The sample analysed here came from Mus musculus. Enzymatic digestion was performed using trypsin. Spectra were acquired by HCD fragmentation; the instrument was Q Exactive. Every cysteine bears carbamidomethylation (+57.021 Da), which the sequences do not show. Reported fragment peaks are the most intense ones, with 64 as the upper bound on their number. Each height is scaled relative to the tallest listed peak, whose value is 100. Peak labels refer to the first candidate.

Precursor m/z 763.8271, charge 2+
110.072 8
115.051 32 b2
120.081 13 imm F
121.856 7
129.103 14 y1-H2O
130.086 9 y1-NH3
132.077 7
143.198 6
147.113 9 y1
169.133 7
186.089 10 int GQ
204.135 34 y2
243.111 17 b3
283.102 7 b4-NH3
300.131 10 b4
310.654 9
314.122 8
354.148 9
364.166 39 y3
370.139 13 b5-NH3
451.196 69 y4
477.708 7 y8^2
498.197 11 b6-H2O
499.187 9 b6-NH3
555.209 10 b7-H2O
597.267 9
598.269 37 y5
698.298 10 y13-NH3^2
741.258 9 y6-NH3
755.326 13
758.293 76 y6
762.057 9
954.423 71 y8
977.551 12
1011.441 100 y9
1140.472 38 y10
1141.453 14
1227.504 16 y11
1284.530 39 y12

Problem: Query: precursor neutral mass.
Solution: M = (m/z − 1.00728) × 2 = 1525.640 Da.

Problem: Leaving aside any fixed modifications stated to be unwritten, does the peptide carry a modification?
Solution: Nope.

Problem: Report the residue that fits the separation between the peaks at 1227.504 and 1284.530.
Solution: A difference of 57.026 is observed; it matches glycine (G), residue mass 57.021.

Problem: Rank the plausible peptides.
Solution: GGQGSEGPVCFSCGK (confidence 99%)

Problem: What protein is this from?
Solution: BC005685 protein (BC005685, Q99J11), residues 331 to 345.

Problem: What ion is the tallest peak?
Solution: The peak at m/z 1011.441 is assigned to y9, which represents the last 9 residues (GPVCFSCGK), charge 1+.